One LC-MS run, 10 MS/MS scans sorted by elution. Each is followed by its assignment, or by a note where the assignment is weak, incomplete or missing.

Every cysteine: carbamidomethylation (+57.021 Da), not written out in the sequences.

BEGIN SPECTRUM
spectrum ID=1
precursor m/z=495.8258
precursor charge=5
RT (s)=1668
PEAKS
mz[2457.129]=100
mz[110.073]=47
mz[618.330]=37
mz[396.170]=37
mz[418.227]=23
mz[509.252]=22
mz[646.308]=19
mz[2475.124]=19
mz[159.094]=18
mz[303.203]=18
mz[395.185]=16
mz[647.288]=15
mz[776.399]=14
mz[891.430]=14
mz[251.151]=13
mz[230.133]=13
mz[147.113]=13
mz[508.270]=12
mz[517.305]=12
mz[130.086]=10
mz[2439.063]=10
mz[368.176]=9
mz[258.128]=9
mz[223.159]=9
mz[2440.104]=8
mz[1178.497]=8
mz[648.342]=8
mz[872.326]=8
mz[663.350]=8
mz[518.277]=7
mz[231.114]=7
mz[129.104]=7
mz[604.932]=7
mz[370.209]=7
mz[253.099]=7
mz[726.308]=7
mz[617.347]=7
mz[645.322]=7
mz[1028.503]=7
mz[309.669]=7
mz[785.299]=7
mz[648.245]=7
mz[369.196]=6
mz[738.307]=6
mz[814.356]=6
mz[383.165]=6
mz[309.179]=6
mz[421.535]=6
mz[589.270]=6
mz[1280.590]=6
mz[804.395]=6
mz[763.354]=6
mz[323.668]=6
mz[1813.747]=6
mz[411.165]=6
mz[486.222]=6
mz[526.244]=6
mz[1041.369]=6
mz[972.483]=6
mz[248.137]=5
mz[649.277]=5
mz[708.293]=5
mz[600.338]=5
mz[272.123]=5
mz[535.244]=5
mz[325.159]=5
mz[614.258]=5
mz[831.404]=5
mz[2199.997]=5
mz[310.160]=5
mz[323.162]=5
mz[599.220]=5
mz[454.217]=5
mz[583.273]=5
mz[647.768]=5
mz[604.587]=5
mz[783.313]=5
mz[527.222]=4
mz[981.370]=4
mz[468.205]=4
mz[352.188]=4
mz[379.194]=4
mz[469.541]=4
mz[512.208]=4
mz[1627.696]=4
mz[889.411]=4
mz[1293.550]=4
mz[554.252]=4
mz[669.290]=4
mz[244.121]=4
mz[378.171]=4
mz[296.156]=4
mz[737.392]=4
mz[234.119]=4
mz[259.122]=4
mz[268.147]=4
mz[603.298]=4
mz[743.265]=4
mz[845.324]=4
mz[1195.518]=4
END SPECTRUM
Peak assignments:
mz,ion
110.073,immonium H
396.170,b3-NH3
418.227,y4
509.252,b4-NH3
646.308,b5-NH3
2475.124,prec
159.094,immonium W
303.203,y3
395.185,b3-H2O
147.113,y1
508.270,b4-H2O
517.305,y5
130.086,y1-NH3
258.128,b2-H2O
1178.497,b10-NH3
129.104,y1-H2O
604.932,y17+++
645.322,b5-H2O
1028.503,y10
369.196,y7-H2O++
589.270,b10-H2O++
1280.590,y12
411.165,int(HGSE)
248.137,a2
600.338,y6-H2O
272.123,int(VDG)
831.404,b6-H2O
2199.997,y20
323.162,b5-H2O++
583.273,y11++
889.411,b7-NH3
1293.550,b11-NH3
737.392,y7-H2O
1195.518,b10
Leading candidate: QFHLHWGSSDDHGSEHTVDGVK
Reliability: 0.90
PTMs: none
Elemental formula: C107H151N33O36
Calculated mass: 2474.0999 Da
Explained intensity: 42%
Bonds covered: 9 of 21
Neutral mass: 2474.093 Da

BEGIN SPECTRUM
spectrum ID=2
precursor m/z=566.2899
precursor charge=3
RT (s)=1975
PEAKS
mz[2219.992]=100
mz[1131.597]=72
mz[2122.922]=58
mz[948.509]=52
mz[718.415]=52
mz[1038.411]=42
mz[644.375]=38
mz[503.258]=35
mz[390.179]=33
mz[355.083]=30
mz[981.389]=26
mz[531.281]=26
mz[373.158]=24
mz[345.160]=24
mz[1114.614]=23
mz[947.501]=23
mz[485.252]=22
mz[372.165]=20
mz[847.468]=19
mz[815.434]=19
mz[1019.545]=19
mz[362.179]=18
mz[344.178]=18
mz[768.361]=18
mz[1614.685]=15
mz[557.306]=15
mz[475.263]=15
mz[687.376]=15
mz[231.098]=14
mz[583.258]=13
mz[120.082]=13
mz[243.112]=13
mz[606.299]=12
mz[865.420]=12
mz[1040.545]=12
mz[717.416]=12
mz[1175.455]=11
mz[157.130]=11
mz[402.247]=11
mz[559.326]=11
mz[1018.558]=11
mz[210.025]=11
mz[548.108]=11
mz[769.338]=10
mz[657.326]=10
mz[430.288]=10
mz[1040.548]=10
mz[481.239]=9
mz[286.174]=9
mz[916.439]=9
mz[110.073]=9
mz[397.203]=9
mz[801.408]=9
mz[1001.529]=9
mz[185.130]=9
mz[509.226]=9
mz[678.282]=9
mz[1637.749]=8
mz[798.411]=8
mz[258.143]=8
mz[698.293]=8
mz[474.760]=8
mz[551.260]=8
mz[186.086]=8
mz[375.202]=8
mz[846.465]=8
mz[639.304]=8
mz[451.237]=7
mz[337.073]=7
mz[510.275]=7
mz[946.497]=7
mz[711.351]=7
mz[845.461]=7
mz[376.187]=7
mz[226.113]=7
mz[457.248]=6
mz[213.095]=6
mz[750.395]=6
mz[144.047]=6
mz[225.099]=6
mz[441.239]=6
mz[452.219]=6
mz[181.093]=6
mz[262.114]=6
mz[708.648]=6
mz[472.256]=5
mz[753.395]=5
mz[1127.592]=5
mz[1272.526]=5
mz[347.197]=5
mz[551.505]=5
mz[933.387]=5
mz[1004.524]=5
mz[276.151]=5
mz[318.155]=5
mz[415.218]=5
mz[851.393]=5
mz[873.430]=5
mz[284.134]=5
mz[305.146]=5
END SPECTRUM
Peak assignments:
mz,ion
815.434,y7
687.376,y6
865.420,b9-NH3
559.326,y5
657.326,b7
1040.548,y9
798.411,y7-NH3
186.086,b2
639.304,b7-H2O
472.256,y8++
1127.592,y10
Leading candidate: GQVGDLSPQQQEALAR
Reliability: 0.90
PTMs: none
Elemental formula: C70H117N23O26
Calculated mass: 1695.8540 Da
Explained intensity: 8%
Bonds covered: 7 of 15
Neutral mass: 1695.848 Da

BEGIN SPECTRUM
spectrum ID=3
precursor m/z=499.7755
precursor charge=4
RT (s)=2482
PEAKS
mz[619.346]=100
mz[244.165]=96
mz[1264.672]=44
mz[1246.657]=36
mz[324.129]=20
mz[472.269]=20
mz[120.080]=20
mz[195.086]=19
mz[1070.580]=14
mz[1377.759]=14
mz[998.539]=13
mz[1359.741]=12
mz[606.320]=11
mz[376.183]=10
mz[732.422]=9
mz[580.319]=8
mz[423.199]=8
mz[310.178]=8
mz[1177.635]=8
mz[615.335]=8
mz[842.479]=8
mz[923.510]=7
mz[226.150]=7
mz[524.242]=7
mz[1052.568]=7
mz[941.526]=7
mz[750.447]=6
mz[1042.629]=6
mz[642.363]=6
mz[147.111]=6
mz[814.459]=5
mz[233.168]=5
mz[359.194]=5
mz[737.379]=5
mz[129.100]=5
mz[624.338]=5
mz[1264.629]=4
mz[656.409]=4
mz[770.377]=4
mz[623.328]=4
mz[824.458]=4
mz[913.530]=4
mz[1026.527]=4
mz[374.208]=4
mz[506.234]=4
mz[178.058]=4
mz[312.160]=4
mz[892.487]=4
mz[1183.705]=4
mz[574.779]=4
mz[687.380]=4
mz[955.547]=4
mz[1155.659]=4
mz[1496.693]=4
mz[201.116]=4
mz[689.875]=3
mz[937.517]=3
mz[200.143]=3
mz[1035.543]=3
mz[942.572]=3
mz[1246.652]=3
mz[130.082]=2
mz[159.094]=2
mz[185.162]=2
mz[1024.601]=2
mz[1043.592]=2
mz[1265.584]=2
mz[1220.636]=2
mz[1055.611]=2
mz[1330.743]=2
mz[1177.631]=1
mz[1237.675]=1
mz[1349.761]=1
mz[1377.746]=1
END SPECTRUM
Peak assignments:
mz,ion
619.346,y5
244.165,y2
1264.672,b12
324.129,b3
472.269,y4
120.080,immonium F
195.086,b2
998.539,prec++
1359.741,b13-H2O
376.183,int(FLD)
732.422,y6
580.319,b11-H2O++
423.199,b4
310.178,y5++
524.242,b5
147.111,y1
359.194,y3
506.234,b5-H2O
312.160,b6++
892.487,b8
687.380,y12++
1246.652,b12-H2O
1177.631,b11
1377.746,b13
Leading candidate: GHEVTVLRPSTSIFLDPK
Reliability: 0.99
PTMs: none
Elemental formula: C90H146N24O27
Calculated mass: 1995.0789 Da
Explained intensity: 61%
Bonds covered: 13 of 17
Neutral mass: 1995.073 Da

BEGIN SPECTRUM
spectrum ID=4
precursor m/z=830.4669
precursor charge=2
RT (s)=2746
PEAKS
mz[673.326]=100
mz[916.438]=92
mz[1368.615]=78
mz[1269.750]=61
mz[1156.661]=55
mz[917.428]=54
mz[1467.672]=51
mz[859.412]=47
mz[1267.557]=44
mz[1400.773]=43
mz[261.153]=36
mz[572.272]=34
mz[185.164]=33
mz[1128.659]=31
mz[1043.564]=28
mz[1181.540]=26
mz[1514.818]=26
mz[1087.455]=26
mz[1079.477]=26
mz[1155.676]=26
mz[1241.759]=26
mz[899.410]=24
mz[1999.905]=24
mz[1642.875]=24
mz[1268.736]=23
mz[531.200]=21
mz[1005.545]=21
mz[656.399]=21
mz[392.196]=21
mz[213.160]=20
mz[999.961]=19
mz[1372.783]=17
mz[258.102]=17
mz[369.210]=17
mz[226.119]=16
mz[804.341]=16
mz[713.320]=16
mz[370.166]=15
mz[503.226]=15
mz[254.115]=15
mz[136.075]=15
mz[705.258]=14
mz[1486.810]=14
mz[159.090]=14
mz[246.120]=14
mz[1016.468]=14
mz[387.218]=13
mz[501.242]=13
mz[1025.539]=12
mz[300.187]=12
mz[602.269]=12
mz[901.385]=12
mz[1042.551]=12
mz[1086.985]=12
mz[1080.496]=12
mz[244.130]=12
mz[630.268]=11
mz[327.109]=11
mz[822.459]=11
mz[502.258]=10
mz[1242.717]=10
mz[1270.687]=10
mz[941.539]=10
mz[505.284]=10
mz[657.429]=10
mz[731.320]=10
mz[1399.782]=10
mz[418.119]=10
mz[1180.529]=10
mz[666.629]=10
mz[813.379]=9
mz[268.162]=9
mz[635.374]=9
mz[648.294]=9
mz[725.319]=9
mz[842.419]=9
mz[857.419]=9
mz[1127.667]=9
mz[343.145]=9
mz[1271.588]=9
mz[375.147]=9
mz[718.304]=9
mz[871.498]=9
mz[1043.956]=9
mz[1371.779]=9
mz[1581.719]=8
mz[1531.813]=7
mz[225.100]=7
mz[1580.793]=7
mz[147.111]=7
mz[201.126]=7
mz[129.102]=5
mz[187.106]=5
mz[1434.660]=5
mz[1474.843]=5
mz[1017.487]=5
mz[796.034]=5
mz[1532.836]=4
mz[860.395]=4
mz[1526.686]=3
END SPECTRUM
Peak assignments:
mz,ion
261.153,y2
1155.676,b11
1268.736,b12
656.399,b6
392.196,y3
369.210,b4-H2O
387.218,b4
1025.539,b10-NH3
1042.551,b10
244.130,y2-NH3
941.539,b9
505.284,y4
1399.782,b13
268.162,b3-H2O
1371.779,a13
147.111,y1
129.102,y1-H2O
187.106,b2
Leading candidate: VSVTIRPGMTLLMNK
Reliability: 0.90
PTMs: none
Elemental formula: C72H130N20O20S2
Calculated mass: 1658.9212 Da
Explained intensity: 14%
Bonds covered: 9 of 14
Neutral mass: 1658.919 Da

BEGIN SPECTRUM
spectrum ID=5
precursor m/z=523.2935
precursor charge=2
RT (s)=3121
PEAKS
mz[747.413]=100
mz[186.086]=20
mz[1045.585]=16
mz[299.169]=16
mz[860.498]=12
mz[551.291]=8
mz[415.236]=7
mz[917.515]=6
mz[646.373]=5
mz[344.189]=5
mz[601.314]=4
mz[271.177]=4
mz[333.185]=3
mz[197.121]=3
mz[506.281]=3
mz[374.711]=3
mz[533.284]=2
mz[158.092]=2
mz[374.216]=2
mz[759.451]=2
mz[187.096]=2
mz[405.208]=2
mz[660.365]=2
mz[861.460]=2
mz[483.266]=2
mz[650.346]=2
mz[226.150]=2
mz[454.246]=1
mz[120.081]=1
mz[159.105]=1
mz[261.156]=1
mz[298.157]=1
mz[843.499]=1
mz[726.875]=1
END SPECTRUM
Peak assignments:
mz,ion
747.413,y6
186.086,b2
299.169,b3
860.498,y7
917.515,y8
271.177,a3
158.092,a2
374.216,y6++
Leading candidate: QGLMSQILR
Reliability: 0.80
Neutral mass: 1044.572 Da

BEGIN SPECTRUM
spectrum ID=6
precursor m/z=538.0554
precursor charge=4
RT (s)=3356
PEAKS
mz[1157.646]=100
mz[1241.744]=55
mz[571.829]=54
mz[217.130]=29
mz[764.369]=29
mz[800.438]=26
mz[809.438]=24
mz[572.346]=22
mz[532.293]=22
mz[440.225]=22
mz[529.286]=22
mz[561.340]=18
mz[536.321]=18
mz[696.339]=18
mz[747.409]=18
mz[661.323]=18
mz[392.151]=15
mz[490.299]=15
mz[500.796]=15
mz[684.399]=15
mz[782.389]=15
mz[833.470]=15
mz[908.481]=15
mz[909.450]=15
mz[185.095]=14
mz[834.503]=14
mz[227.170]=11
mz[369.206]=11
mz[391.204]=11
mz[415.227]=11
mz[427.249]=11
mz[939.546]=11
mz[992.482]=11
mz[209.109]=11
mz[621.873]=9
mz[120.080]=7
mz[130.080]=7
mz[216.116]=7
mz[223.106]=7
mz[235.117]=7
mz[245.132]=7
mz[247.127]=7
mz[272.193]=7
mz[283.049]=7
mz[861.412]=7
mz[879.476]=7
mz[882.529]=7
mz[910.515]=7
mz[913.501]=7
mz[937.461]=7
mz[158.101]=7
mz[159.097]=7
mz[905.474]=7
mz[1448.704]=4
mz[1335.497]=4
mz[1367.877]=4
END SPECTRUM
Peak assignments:
mz,ion
1241.744,y11
571.829,y10++
536.321,y9++
500.796,y8++
908.481,b7
120.080,immonium F
272.193,y4++
882.529,y7-NH3
Leading candidate: LKQEYFVVAATLQDVIRR
Reliability: 0.90
PTMs: none
Elemental formula: C98H161N27O27
Calculated mass: 2148.2055 Da
Explained intensity: 20%
Bonds covered: 5 of 17
Neutral mass: 2148.192 Da

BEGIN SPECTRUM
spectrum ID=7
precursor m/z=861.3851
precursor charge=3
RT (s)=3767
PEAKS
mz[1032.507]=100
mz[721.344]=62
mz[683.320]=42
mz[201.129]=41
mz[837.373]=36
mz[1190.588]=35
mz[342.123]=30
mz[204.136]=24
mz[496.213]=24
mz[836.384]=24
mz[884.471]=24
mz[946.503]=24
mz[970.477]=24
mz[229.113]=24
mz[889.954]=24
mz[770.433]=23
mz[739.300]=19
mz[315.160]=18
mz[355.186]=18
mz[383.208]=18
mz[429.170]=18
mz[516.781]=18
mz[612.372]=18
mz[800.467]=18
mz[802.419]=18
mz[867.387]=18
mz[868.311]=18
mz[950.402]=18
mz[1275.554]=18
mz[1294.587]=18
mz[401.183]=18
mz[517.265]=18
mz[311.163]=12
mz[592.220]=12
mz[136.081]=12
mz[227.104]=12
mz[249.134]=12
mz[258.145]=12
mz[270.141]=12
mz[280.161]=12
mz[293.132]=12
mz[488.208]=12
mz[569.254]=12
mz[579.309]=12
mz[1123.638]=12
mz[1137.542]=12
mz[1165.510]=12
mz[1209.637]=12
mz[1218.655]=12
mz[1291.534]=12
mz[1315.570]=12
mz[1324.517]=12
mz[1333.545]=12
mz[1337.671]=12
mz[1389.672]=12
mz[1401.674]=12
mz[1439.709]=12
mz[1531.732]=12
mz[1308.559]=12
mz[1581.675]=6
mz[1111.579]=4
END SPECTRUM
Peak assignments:
mz,ion
1032.507,y9
721.344,y6
683.320,b6
204.136,y2
836.384,y7
950.402,y16++
Leading candidate: DLDPELPSDEYFEPVDPEYQGK
Reliability: 0.60
Neutral mass: 2581.133 Da

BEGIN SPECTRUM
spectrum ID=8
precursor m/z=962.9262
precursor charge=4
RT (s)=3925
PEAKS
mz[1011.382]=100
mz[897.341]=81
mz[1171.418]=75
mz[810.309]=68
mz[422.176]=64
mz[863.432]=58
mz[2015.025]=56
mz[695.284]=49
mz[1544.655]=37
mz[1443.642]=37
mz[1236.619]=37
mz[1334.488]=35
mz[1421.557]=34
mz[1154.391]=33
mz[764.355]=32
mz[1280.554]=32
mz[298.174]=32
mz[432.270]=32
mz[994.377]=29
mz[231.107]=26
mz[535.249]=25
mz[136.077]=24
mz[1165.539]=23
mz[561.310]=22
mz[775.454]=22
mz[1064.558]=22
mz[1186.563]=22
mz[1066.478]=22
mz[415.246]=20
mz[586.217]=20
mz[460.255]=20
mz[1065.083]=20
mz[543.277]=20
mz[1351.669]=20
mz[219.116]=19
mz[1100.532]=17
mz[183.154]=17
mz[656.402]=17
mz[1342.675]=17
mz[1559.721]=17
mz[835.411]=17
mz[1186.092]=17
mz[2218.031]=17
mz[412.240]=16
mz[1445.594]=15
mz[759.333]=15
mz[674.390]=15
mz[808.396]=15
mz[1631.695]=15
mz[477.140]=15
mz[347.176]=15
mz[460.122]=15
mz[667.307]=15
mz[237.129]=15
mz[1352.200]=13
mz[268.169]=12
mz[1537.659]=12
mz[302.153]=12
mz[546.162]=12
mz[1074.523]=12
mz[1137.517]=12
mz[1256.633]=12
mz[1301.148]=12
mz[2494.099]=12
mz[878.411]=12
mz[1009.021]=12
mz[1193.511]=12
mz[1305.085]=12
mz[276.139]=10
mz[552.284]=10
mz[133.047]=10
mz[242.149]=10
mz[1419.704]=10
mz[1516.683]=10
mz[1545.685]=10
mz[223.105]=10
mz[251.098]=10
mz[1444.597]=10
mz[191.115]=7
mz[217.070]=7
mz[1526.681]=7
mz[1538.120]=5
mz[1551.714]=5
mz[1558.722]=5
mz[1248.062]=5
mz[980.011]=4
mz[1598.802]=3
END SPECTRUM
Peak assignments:
mz,ion
1011.382,y8
897.341,y7
1171.418,y9
810.309,y6
422.176,y3
695.284,y5
1334.488,y10
1154.391,y9-NH3
994.377,y8-NH3
535.249,y4
136.077,immonium Y
561.310,b6
586.217,y9++
460.255,b5
219.116,b2
1100.532,b21-H2O++
2218.031,b21
674.390,b7
477.140,int(CNSD)
347.176,b4
1537.659,y26++
2494.099,y21
242.149,int(AGL)
191.115,a2
Leading candidate: AFAGLTLTYDGMNPVDSHIDVPLSYCNSDCICDK
Reliability: 0.90
PTMs: only the fixed ones
Elemental formula: C164H250N42O57S4
Calculated mass: 3847.6838 Da
Explained intensity: 42%
Bonds covered: 16 of 33
Neutral mass: 3847.676 Da

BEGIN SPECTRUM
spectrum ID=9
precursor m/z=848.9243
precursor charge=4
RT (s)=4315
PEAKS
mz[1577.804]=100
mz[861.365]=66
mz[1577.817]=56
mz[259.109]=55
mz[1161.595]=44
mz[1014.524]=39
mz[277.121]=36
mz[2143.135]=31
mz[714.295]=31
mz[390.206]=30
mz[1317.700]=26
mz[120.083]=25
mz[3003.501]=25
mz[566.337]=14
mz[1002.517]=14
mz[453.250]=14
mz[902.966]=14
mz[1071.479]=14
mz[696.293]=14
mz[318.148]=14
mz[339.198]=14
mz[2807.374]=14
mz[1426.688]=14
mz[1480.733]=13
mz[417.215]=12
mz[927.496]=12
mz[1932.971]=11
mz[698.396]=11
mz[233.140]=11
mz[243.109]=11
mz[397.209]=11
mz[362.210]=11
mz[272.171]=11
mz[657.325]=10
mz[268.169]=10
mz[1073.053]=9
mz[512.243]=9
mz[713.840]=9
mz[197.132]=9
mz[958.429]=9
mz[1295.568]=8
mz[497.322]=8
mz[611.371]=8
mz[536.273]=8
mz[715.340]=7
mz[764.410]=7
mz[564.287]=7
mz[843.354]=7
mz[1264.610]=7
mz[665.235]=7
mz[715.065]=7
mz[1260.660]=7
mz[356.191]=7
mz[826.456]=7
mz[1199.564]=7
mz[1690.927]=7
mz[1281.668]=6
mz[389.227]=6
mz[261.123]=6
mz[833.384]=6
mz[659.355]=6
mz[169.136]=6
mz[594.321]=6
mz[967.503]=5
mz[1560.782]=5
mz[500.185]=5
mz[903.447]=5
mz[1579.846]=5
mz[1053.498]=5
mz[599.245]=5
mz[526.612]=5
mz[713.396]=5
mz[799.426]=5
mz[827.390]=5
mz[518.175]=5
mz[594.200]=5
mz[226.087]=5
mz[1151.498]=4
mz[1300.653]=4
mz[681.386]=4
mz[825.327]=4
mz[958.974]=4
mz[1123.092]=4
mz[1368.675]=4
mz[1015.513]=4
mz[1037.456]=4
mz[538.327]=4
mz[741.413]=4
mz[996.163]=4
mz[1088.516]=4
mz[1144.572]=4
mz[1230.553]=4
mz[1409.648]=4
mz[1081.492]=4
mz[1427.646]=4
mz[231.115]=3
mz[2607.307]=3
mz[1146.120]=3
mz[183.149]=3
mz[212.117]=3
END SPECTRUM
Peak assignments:
mz,ion
1577.804,y14
259.109,b2-H2O
1161.595,y10
1014.524,y9
277.121,b2
2143.135,y19
390.206,b3
1317.700,y12
120.083,immonium F
3003.501,y27
453.250,int(PIQN)
902.966,y16++
318.148,int(PYG)
2807.374,y25
1480.733,y13
417.215,int(PYGV)
927.496,y8
1932.971,y17
698.396,y6
243.109,int(QN)
397.209,int(PVAE)
362.210,a3
272.171,y2
497.322,y4
611.371,y5
564.287,int(PYGVF)
1260.660,y11
356.191,int(IQN)
826.456,y7
261.123,int(PY)
659.355,y12++
1560.782,y14-NH3
526.612,y14+++
1300.653,y12-NH3
1368.675,y24++
1144.572,y10-NH3
2607.307,y23
Leading candidate: (+42.01)-SFIPVAEDSDFPIQNLPYGVFSTQSNPKPR
Reliability: 0.99
PTMs: acetylation on the N-terminus
Elemental formula: C155H230N38O48
Calculated mass: 3391.6725 Da
Explained intensity: 54%
Bonds covered: 20 of 29
Neutral mass: 3391.668 Da

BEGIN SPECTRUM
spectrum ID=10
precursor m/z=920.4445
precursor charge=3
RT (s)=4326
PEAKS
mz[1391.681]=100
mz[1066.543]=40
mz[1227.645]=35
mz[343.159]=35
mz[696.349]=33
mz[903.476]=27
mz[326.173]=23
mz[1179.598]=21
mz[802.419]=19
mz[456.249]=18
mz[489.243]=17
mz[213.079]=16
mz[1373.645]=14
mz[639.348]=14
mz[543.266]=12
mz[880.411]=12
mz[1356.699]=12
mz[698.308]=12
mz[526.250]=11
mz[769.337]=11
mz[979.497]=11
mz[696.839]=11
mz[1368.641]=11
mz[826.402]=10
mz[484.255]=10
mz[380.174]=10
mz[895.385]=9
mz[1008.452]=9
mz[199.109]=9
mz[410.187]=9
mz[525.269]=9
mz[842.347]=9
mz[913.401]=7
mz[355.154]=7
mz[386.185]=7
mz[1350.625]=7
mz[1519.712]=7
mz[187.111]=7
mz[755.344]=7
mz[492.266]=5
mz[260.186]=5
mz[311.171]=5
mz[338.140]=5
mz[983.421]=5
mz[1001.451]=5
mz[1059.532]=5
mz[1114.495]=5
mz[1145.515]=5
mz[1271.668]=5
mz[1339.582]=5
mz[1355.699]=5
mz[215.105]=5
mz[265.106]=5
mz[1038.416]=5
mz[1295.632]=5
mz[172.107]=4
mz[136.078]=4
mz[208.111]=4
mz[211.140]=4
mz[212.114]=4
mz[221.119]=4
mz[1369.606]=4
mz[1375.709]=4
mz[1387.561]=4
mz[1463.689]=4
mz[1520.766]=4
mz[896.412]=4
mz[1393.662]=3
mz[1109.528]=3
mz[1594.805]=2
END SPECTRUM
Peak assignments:
mz,ion
1391.681,y11
1066.543,y8
343.159,b3
696.349,y11++
903.476,y7
326.173,int(PDL)
1179.598,y9
802.419,y6
456.249,b4
639.348,y5
880.411,b10-H2O
526.250,b5-NH3
979.497,b11-H2O
1368.641,b15
525.269,b5-H2O
1350.625,b15-H2O
187.111,a2
311.171,y5-H2O++
215.105,b2
136.078,immonium Y
Leading candidate: DVQLSGPGGSVQDGAPDLYTYFTMLK
Reliability: 0.90
PTMs: none
Elemental formula: C123H187N29O41S
Calculated mass: 2758.3160 Da
Explained intensity: 52%
Bonds covered: 9 of 25
Neutral mass: 2758.312 Da

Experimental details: Protease: trypsin.